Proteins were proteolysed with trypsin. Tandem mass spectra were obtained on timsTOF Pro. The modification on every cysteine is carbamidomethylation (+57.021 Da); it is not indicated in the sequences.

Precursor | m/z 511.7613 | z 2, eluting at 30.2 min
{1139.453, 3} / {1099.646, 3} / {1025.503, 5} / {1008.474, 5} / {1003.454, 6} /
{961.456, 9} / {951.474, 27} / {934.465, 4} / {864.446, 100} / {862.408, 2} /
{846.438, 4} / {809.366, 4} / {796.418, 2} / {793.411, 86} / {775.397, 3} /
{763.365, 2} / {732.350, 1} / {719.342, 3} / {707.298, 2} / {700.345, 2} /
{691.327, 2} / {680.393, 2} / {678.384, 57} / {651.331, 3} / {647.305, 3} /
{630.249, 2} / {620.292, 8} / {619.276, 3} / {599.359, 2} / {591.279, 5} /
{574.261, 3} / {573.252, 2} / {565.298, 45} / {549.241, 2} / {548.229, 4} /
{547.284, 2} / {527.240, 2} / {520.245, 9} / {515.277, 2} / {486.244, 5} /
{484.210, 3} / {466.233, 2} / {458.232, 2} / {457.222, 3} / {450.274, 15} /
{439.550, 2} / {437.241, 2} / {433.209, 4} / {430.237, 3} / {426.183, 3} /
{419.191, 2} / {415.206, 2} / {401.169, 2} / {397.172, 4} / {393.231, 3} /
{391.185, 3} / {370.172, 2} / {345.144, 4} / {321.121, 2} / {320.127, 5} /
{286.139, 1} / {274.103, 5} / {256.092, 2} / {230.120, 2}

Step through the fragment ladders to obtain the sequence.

Given a precursor m/z of 511.7613 and a charge of 2+, the neutral mass equals 1021.508 Da.

Here is the y series, read from the C-terminus and starting from water plus a proton (19.018):
y(n) 450.274: +431.256 = an unresolved gap
y(n) 565.298: +115.024 = D
y(n) 678.384: +113.086 = L/I
y(n) 793.411: +115.027 = D
y(n) 864.446: +71.035 = A
y(n) 951.474: +87.028 = S
Last y ion to whole peptide (MH+): 71.04 = A

b series, read from the N-terminus, starting from a proton (1.007):
b(n) 345.144: +344.137 = an unresolved gap
b(n) 458.232: +113.088 = L/I
b(n) 573.252: +115.020 = D
Gap between the last b ion and the whole peptide (MH+, less water): 431.25 = an unresolved gap

Combined: ASADLD(431.256 Da). These steps give only the mass of each gap. Each L may be isoleucine.

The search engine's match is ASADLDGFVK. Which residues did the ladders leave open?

The gap of 431.256 is GFVK, calculated 431.253.
Calculated mass 1021.508 Da; observed 1021.508 Da.

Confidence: confident
Peak assignments:
ion	m/z
y4	450.274
y5	565.298
y6	678.384
y7	793.411
y8	864.446
y9	951.474
b4	345.144
b5	458.232
b6	573.252
y5-H2O	547.284
y7-H2O	775.397
y8-H2O	846.438
y9-NH3	934.465
internal-SAD-H2O	256.092
internal-SAD	274.103
internal-LDG	286.139
internal-DGF	320.127
internal-DLDG	401.169
internal-DGFV	419.191
internal-LDGF	433.209